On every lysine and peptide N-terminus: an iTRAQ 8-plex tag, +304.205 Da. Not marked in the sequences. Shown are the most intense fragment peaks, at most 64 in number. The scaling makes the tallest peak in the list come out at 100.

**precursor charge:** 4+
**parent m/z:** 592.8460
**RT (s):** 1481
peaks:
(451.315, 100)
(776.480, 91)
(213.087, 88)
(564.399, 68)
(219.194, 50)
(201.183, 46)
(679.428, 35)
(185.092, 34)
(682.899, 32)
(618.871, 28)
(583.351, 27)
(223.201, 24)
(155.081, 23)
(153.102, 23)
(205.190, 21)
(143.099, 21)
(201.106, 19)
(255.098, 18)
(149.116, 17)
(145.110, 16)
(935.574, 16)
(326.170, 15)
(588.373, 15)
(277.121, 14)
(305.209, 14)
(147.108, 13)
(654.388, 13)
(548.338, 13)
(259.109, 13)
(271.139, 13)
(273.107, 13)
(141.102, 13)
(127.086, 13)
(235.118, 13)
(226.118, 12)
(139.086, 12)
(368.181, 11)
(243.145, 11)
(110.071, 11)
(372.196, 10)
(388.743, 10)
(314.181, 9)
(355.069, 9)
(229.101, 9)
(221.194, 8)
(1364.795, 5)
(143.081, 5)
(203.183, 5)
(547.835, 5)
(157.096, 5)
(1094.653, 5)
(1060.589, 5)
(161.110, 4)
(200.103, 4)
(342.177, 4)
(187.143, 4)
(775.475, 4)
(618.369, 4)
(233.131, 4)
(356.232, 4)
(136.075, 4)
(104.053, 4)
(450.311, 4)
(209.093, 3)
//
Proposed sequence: SRPPAPLAAAAGPMPDLK (0.99)
Molecular formula: C92[13C]14H178N28[15N]2O28S
Calculated monoisotopic mass: 2367.3558 Da
Mass error: -0.4 ppm
Explained intensity: 41%
Annotation:
451.315  y(1)
776.480  y(4)
564.399  y(2)
679.428  y(3)
682.899  b(12)^2
618.871  b(10)^2
583.351  b(9)^2
326.170  internal PDL
305.209  cleaved tag
654.388  b(11)^2
271.139  internal AAAG
226.118  internal AGP
388.743  y(4)^2
1364.795  b(12)
547.835  b(8)^2
1094.653  b(8)
200.103  internal AAG
104.053  immonium M

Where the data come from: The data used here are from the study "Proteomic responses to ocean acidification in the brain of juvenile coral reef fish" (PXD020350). The sample originates from Acanthochromis polyacanthus. The sample: material: whole brain; time: juvenile, 5 weeks old; extract: protein, tryptic peptides, SCX fractionated; mixed channels: control and elevated CO2 (short-term, long-term, inter-generational) for sensitive and tolerant parental phenotypes. The digestion used trypsin. MS instrument: Q Exactive HF.